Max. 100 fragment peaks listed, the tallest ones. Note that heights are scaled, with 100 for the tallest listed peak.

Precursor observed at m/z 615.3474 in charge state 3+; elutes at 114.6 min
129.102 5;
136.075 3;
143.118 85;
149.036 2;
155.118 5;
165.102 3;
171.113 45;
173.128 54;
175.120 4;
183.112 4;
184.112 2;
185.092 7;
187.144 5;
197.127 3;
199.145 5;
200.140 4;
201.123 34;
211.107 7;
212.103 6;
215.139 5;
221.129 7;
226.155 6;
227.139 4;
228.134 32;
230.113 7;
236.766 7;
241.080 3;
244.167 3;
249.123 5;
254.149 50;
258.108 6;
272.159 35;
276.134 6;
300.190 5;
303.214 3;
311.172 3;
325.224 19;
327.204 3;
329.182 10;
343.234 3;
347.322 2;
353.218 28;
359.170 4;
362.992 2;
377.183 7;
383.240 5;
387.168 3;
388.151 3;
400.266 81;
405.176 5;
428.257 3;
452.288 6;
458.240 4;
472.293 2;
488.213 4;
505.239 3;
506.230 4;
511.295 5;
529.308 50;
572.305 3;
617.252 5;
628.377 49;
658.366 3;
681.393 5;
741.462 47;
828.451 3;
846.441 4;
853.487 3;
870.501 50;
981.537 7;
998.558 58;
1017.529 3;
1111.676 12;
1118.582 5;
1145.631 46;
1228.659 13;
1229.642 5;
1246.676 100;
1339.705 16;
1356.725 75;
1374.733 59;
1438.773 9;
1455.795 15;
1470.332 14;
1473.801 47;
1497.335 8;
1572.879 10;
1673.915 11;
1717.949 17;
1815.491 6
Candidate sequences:
1) GLTVVQTFQELVEPRK 0.99
PTMs: none
Molecular formula: C83H138N22O25
Calculated mass: 1843.0203 Da
Precursor mass error: +0.0 ppm
Share of listed intensity explained: 86%
Backbone bonds with an ion: 13 of 15
Neutral mass: 1843.020 Da
Fragment annotation:
303.214	y2
400.266	y3
529.308	y4
628.377	y5
741.462	y6
870.501	y7
998.558	y8
1145.631	y9
1246.676	y10
1374.733	y11
1473.801	y12
1572.879	y13
1673.915	y14
171.113	b2
272.159	b3
129.102	y1-18
383.240	y3-17
511.295	y4-18
981.537	y8-17
1228.659	y10-18
1229.642	y10-17
1356.725	y11-18
1455.795	y12-18
254.149	b3-18
353.218	b4-18
452.288	b5-18
681.393	b7-18
828.451	b8-18
143.118	a2
244.167	a3
173.128	internal TV-28
183.112	internal TV-18
187.144	internal LT-28
197.127	internal LT-18
199.145	internal VV
200.140	internal VQ-28
201.123	internal TV
212.103	internal QT-18
215.139	internal LT
221.129	internal TF-28
228.134	internal VQ
230.113	internal QT
249.123	internal TF
258.108	internal QE
276.134	internal FQ
300.190	internal TVV
311.172	internal VQT-18
327.204	internal VVQ
329.182	internal VQT
359.170	internal QTF-18
377.183	internal QTF
387.168	internal FQE-18
405.176	internal FQE
505.239	internal QTFQ

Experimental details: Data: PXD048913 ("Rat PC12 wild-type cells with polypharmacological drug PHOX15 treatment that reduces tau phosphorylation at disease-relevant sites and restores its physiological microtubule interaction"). The origin of the sample is Rattus norvegicus. Enzyme used for proteolysis: trypsin. The data come from Q Exactive.